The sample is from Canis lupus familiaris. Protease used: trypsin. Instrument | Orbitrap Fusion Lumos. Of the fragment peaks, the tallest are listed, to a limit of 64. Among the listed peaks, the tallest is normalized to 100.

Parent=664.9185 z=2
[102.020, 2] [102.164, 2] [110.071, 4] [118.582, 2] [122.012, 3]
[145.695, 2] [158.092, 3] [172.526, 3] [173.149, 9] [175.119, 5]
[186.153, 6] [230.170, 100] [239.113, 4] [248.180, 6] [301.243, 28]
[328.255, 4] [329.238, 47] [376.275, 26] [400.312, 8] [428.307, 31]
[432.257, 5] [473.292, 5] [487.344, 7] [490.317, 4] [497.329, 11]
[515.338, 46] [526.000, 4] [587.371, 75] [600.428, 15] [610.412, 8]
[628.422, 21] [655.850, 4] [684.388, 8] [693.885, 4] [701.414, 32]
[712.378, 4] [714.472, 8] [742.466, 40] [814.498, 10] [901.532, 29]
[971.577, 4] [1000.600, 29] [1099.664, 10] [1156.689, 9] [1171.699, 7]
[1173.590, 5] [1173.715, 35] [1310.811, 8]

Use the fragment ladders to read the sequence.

A neutral mass of 1327.822 Da follows from the precursor at m/z 664.9185 with charge 2+.

y series, reading in from the C-terminus, initial value water plus a proton (19.018):
y1 376.275: +357.257 = K(+229.16)
y2 490.317: +114.042 = N
y3 587.371: +97.054 = P
y4 701.414: +114.043 = N
y5 814.498: +113.084 = L/I
y6 901.532: +87.034 = S
y7 1000.600: +99.068 = V
From the last y ion to the intact peptide (MH+): 328.23 = V with the terminal +229.16

The b series goes from the N-terminus, and its starting value is a proton (1.007):
b1 329.238: +328.231 = V with the terminal +229.16
b2 428.307: +99.069 = V
b3 515.338: +87.031 = S
b4 628.422: +113.084 = L/I
b5 742.466: +114.044 = N
MH+ - H2O - last b ion: 568.35 = an unassigned stretch

We match the spectrum to [+229.1629]-VVSINPNK[+229.1629], calculated mass 1327.823 Da. Note that the steps do not separate L from I.

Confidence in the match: 99%
Peak assignments: [(230.170, "whole tag"), (301.243, "a1"), (329.238, "b1"), (376.275, "y1"), (400.312, "a2"), (428.307, "b2"), (473.292, "y2-NH3"), (487.344, "a3"), (490.317, "y2"), (497.329, "b3-H2O"), (515.338, "b3"), (587.371, "y3"), (600.428, "a4"), (610.412, "b4-H2O"), (628.422, "b4"), (684.388, "y4-NH3"), (701.414, "y4"), (714.472, "a5"), (742.466, "b5"), (814.498, "y5"), (901.532, "y6"), (1000.600, "y7")]